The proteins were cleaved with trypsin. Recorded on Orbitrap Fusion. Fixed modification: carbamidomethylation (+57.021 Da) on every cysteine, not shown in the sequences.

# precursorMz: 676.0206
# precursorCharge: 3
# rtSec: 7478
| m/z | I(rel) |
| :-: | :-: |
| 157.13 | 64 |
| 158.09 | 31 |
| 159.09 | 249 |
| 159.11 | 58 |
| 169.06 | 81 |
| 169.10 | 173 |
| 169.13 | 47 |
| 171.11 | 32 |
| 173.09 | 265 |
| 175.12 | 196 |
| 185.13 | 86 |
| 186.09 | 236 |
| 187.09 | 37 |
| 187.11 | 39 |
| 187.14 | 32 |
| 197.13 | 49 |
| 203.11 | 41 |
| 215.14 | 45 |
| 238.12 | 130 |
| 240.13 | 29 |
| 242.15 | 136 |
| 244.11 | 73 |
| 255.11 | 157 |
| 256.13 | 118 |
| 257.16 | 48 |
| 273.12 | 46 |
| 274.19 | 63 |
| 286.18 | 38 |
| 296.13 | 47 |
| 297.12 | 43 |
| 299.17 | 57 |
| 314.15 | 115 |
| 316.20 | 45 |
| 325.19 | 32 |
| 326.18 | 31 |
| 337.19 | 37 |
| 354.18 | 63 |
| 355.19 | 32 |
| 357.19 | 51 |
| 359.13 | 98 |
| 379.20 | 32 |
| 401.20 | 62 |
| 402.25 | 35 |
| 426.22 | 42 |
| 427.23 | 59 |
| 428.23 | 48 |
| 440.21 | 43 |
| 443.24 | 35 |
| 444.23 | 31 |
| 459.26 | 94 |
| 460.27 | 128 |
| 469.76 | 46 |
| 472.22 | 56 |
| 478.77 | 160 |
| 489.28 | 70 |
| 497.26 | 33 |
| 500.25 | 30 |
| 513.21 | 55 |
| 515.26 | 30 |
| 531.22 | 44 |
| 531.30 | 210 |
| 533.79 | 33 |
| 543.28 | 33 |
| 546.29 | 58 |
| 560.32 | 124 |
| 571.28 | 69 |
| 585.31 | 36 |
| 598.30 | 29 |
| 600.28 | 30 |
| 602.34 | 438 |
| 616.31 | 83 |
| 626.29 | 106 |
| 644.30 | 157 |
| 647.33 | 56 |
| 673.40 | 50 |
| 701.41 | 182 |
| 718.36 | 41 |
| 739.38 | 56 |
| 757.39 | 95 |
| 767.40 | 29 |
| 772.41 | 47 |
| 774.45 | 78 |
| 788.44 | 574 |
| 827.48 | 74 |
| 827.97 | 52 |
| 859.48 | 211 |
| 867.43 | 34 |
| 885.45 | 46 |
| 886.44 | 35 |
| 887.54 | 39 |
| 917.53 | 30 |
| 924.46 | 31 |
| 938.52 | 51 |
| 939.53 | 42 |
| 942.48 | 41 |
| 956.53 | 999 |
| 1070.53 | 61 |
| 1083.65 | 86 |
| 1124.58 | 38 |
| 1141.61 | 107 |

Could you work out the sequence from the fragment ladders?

Since the precursor at m/z 676.0206 has charge 3+, its neutral mass is 2025.040 Da.

y ladder from the C-terminus, baseline water + proton = 19.018:
y1 175.12: +156.10 = R
y2 274.19: +99.07 = V
y3 460.27: +186.08 = W
y4 531.30: +71.03 = A
y5 602.34: +71.04 = A
y6 701.41: +99.07 = V
y7 788.44: +87.03 = S
y8 859.48: +71.04 = A
y9 956.53: +97.05 = P
y11 1141.61: +185.08 = possibly A + N, or G + Q (order not shown)
The last y ion falls 884.44 short of MH+, which corresponds to a gap, not read here

We read the b series from the N-terminus, starting from a proton (1.007):
b2 173.09: +172.08 = possibly A + T (order not shown)
b3 286.18: +113.09 = L/I
b4 401.20: +115.02 = D
b6 644.30: +243.10 = possibly D + Q, or E + N, or G + W (order not shown)
b7 757.39: +113.09 = L/I
b8 885.45: +128.06 = Q
b10 1070.53: +185.08 = possibly A + N, or G + Q (order not shown)

Putting the steps together: {172.08}LD{243.10}LQ{185.08}PASVAAWVR. This is not a full sequence. L is written for L/I.

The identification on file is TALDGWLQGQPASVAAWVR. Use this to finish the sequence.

172.08: TA, 172.085 by calculation
243.10: GW, 243.101 by calculation
185.08: GQ, 185.080 by calculation
Calculated mass 2025.043 Da; observed 2025.040 Da.

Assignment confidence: secure
Fragment ions:
mz,ion
157.13,internal AL-CO
158.09,y1-NH3
159.09,Imm-W
159.11,internal SV-CO
169.10,internal PA
171.11,internal VA
173.09,b2
175.12,y1
185.13,internal AL
186.09,internal QG
187.11,internal SV
238.12,internal PAS-H2O
242.15,internal LQ
244.11,internal GW
256.13,internal PAS
257.16,y2-NH3
274.19,y2
286.18,b3
299.17,internal LQG
314.15,internal QGQ
354.18,internal GQPA
355.19,internal PASV
357.19,internal GWL
359.13,internal DGW
401.20,b4
428.23,internal WLQ
440.21,b5-H2O
443.24,y3-NH3
460.27,y3
469.76,y9-H2O²⁺
472.22,internal LDGW
478.77,y9²⁺
531.30,y4
533.79,y10-H2O²⁺
602.34,y5
616.31,a6
626.29,b6-H2O
644.30,b6
701.41,y6
739.38,b7-H2O
757.39,b7
788.44,y7
859.48,y8
867.43,b8-H2O
885.45,b8
924.46,b9-H2O
938.52,y9-H2O
956.53,y9
1070.53,b10
1124.58,y11-NH3
1141.61,y11